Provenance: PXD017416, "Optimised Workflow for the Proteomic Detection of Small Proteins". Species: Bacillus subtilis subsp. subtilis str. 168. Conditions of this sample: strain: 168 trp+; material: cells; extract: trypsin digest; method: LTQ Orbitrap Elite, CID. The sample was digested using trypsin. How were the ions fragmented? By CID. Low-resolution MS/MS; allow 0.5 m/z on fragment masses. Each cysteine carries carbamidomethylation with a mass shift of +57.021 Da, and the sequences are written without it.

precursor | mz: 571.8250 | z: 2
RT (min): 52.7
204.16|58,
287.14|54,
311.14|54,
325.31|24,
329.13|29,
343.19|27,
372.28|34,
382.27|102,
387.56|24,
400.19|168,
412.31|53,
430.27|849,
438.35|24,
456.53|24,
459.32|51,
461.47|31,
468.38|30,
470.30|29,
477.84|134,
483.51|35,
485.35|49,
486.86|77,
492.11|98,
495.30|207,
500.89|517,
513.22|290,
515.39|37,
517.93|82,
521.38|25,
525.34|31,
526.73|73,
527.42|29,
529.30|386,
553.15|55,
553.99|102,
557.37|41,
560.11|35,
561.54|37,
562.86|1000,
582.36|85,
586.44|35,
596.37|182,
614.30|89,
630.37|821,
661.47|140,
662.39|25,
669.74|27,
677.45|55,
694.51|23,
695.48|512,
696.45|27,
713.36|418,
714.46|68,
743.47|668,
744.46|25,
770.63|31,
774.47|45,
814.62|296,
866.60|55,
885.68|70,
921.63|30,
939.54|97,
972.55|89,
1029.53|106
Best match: IGSAALTVPEGK (confidence 99%)
Mods: none
Theoretical neutral mass: 1141.6343 Da
Mass error: +1.0 ppm
Share of listed intensity explained: 76%
Cleavages seen: 8 of 11
Source protein: Oligosaccharides import ATP-binding protein MsmX (msmX, P94360)
Position in protein: 254-265
Precursor neutral mass: 1141.635 Da
Residues whose order the peaks leave open: S3-A4, P9-E10, G11-K12
Peak identities: y2 = 204.16 | y4 = 430.27 | y5 = 529.30 | y6 = 630.37 | y7 = 743.47 | y8 = 814.62 | y10 = 972.55 | y10 2+ = 486.86 | y11 = 1029.53 | y11 2+ = 515.39 | b4 = 329.13 | b5 = 400.19 | b6 = 513.22 | b7 = 614.30 | b8 = 713.36 | b10 = 939.54 | y4-H2O = 412.31 | y10-H2O 2+ = 477.84 | b4-H2O = 311.14 | b5-H2O = 382.27 | b6-H2O = 495.30 | b7-H2O = 596.37 | b8-H2O = 695.48 | a6 = 485.35 | p-H2O 2+ = 562.86 | b8-H2O isotope = 696.45 | b8 isotope = 714.46 | y7 isotope = 744.46